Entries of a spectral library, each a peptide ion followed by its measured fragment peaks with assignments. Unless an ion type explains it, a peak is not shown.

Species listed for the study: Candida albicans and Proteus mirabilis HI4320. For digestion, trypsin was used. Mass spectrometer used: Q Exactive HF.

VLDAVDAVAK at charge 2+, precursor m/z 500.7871
[
- 129.102	14 = y1-H2O
- 130.086	8 = y1-NH3
- 147.113	17 = y1
- 185.165	100 = a2
- 200.138	6 = y2-H2O
- 201.123	7 = y2-NH3
- 213.160	19 = b2
- 218.150	37 = y2
- 286.140	50 = internal DAV
- 317.219	16 = y3
- 328.186	9 = b3
- 357.175	21 = internal AVDA
- 385.208	6 = internal VDAV
- 388.256	25 = y4
- 401.167	24 = internal DAVD
- 503.282	11 = y5
- 602.351	9 = y6
- 673.388	11 = y7
- 788.416	32 = y8
]
Estimated probability: 0.99